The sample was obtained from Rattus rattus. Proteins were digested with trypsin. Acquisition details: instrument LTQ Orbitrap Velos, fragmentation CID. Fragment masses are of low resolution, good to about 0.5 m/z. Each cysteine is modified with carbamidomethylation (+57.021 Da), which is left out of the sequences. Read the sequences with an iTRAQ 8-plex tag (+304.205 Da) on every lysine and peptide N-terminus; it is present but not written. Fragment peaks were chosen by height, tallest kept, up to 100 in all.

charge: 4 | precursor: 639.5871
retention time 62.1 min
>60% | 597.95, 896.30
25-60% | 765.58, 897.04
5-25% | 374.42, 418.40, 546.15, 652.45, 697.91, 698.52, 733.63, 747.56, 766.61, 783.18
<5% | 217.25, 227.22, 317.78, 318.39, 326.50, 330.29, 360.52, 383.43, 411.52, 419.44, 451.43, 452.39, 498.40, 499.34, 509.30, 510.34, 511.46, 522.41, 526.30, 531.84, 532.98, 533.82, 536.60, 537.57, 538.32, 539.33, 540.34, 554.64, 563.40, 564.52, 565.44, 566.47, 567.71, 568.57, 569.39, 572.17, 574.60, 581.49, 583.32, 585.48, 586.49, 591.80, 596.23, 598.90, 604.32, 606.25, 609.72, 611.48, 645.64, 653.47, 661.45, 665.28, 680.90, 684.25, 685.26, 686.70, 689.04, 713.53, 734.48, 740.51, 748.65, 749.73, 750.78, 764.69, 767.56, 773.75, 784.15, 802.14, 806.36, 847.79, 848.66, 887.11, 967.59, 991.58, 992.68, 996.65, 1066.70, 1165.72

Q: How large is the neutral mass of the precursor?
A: Taking the proton mass 1.00728 off the m/z and then multiplying by 4 gives 2554.319 Da.

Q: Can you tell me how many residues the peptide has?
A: Its length is 20 residues.

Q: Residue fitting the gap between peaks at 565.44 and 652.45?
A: The spacing of 87.01 matches serine (S), whose residue mass is 87.03.

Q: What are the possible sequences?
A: LFSIPEVAEEDAEHGEPLLR
Certainty: very strong

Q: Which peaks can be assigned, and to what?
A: b1 = 418.40, b1 isotope = 419.44, y4 = 498.40, y4 isotope = 499.34, b2 = 565.44, b2 isotope = 566.47, y16³⁺ = 597.95, b3 = 652.45, b3 isotope = 653.47, y12²⁺ = 697.91, y13²⁺ = 733.63, b4-H2O = 747.56, b4-H2O isotope = 748.65, b4 = 765.58, b4 isotope = 766.61, y14²⁺ = 783.18, y16²⁺ = 896.30, b6 = 991.58, b6 isotope = 992.68

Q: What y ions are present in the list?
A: y4, y12, y13, y14 and y16.